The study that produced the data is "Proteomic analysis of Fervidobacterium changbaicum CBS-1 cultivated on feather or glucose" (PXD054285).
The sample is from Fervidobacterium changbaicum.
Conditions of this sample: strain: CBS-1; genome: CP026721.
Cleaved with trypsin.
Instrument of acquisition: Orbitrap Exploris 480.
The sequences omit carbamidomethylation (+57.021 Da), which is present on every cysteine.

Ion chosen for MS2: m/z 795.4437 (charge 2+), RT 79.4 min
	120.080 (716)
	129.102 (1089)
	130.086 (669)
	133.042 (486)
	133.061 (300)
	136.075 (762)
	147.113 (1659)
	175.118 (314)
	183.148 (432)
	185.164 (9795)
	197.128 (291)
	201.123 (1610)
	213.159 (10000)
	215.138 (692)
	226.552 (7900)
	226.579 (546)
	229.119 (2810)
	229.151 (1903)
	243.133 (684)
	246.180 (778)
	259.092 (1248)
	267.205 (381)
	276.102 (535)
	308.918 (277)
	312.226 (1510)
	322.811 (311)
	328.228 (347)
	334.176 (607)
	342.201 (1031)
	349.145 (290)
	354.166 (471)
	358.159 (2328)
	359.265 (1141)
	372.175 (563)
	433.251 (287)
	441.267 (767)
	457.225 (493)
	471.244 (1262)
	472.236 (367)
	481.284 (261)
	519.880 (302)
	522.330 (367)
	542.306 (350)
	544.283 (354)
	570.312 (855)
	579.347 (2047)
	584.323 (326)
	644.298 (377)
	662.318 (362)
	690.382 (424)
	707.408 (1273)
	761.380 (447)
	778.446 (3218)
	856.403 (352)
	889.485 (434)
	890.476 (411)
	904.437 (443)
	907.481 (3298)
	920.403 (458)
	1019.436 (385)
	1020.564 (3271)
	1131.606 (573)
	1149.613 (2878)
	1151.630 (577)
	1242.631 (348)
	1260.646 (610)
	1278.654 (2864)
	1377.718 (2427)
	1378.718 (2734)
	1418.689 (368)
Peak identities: 129.10 -> y1-H2O, 130.09 -> y1-NH3, 136.08 -> imm Y, 147.11 -> y1, 185.16 -> a2, 201.12 -> VE-CO internal, 213.16 -> b2, 215.14 -> EL-CO internal, 229.12 -> VE internal, 229.15 -> y2-NH3, 243.13 -> EL internal, 246.18 -> y2, 259.09 -> EE internal, 312.23 -> b3, 334.18 -> GYL internal, 342.20 -> IVE internal, 354.17 -> EEL-H2O internal, 358.16 -> VEE internal, 359.27 -> y3, 372.18 -> EEL internal, 441.27 -> b4, 471.24 -> IVEE internal, 522.33 -> y4, 570.31 -> b5, 579.35 -> y5, 690.38 -> y6-NH3, 707.41 -> y6, 778.45 -> y7, 889.49 -> y8-H2O, 907.48 -> y8, 1020.56 -> y9, 1131.61 -> y10-H2O, 1149.61 -> y10, 1260.65 -> y11-H2O, 1278.65 -> y11, 1377.72 -> y12, 1378.72 -> y12 isotope
Suggested sequence: VIVEELEAQGYLVK
Match confidence: 99%
Mods: none; Elemental formula: C73H120N16O23; Monoisotopic mass: 1588.8712 Da; Matched intensity: 78%; Cleavages seen: 12 of 13; From protein: Valine--tRNA ligase (valS, A0ABX5QU96); Position in protein: 318-331; Protein's organism: Fervidobacterium changbaicum; Precursor neutral mass: 1588.873 Da; Order not fixed by the main ion series: V1-I2